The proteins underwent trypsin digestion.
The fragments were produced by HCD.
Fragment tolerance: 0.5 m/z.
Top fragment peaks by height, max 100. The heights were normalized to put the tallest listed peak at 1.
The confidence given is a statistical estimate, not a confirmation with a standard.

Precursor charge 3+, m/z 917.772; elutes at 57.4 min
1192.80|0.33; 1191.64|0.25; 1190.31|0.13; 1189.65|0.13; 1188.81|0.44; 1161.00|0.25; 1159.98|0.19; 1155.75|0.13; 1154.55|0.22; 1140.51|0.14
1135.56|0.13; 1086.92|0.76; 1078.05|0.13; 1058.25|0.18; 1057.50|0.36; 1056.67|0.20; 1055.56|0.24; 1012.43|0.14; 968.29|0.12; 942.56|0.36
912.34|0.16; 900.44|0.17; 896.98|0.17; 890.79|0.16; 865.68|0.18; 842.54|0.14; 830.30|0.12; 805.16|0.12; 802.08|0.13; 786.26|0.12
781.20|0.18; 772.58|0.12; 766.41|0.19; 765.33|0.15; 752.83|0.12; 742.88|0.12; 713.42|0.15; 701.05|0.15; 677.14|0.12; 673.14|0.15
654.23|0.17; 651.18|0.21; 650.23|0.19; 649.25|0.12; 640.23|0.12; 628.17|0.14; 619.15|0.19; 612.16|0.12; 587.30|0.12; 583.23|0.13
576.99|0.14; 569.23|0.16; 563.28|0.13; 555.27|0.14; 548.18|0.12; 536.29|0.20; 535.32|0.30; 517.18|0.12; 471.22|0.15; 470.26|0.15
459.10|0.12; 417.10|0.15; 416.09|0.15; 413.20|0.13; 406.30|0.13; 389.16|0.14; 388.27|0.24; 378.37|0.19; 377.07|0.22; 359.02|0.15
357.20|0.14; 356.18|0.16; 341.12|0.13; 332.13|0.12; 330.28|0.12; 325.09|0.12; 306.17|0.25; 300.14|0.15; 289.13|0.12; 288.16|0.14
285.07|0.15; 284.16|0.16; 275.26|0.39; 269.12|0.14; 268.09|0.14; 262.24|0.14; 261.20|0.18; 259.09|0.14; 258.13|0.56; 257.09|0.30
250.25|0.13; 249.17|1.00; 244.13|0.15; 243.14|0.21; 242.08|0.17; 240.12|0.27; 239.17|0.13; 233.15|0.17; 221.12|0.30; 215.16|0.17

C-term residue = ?
It is lysine (K).

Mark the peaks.
249.17: b2 | 258.13: y2-NH3 | 275.26: y2 | 1057.50: y18²⁺ | 535.32: y4 | 221.12: a2 | 306.17: b3 | 388.27: y3 | 765.33: y6 | 1140.51: y9 | 288.16: b3-H2O | 563.28: b6-H2O

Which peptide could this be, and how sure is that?
M(ox)TGAGFGGC(cam)TISIVKDEFVDDFIQK
Reliability: 0.99

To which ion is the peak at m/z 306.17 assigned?
Identity of m/z 306.17: b3 - the first 3 residues (MTG), charge 1+.